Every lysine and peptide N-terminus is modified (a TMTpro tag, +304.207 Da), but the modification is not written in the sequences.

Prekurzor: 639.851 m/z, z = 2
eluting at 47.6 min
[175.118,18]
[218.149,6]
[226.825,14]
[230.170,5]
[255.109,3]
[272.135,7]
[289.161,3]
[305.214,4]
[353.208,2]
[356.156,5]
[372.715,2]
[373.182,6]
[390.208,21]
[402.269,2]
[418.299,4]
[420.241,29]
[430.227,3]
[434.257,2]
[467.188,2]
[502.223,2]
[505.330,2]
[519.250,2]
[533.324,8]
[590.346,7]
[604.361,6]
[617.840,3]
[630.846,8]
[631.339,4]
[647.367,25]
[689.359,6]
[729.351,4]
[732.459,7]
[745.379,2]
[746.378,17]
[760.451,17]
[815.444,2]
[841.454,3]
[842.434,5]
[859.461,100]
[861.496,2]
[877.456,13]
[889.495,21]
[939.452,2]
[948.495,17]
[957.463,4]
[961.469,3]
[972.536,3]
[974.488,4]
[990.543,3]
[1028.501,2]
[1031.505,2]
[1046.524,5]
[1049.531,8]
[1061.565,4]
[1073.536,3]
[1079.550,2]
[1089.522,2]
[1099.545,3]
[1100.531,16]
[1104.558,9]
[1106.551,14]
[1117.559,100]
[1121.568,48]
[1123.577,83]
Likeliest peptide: DIGGLETNR (near certain, 99%)
Monoisotopic mass: 1277.6900 Da
Share of listed intensity explained: 45%
Neutral mass: 1277.687 Da
Residues the ladder does not order: none
Interpreted peaks:
y1+	175.118
y2-NH3+	272.135
y2+	289.161
whole tag	305.214
y3-NH3+	373.182
y3+	390.208
b1+	420.241
y4-NH3+	502.223
a2+	505.330
y4+	519.250
b2+	533.324
b3+	590.346
precursor-H2O++	630.846
precursor-NH3++	631.339
b4+	647.367
y6+	689.359
y7-NH3+	729.351
a5+	732.459
y7+	746.378
b5+	760.451
y8-H2O+	841.454
y8-NH3+	842.434
y8+	859.461
a6+	861.496
b6+	889.495
b7-H2O+	972.536
b7+	990.543

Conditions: Cleavage enzyme: trypsin. The data come from Orbitrap Fusion Lumos.